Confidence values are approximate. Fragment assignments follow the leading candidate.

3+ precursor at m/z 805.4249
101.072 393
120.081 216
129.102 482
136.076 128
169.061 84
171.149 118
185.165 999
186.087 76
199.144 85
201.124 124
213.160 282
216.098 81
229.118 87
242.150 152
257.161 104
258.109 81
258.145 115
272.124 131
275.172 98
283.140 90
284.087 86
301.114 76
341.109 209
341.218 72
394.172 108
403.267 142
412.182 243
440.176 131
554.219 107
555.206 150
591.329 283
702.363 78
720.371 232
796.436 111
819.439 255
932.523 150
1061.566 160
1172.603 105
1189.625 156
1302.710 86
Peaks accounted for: 275.172 is y2 +QK, 403.267 is y3 +K, 591.329 is y5 +GM, 720.371 is y6 +E, 819.439 is y7 +V, 932.523 is y8 +I, 1061.566 is y9 +E, 1189.625 is y10 +Q, 1302.710 is y11 +L, 213.160 is b2 +VI, 341.218 is b3 +Q, 129.102 is y1-H2O, 257.161 is y2-H2O, 258.145 is y2-NH3, 702.363 is y6-H2O, 1172.603 is y10-NH3, 185.165 is a2, 186.087 is int. QG, 201.124 is int. DI-CO, 216.098 is int. NT, 229.118 is int. DI, 242.150 is int. IQ, 258.109 is int. QE, 272.124 is int. DGV, 301.114 is int. QGD, 101.072 is imm(Q)
Candidates:
#1 VIQGDGVDINTLQEIVEGMKQK | confident, 99%
Modifications: none
Formula: C103H176N28O36S
Cleavages seen: 11 of 21
Source protein: Nicotinamide phosphoribosyltransferase (NAMPT, P43490)
Observed mass: 2413.253 Da
Residues the ladder does not order: V1-I2, G4-T11, G18-M19, Q21-K22

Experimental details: Sample source (organism): Homo sapiens. Recorded for this sample: material: peripheral blood mononuclear cells; treatment: inflammatory stimulation plus dexamethasone; extract: cytoplasmic proteins. Cleaved with trypsin. The technique used to fragment the peptides was HCD.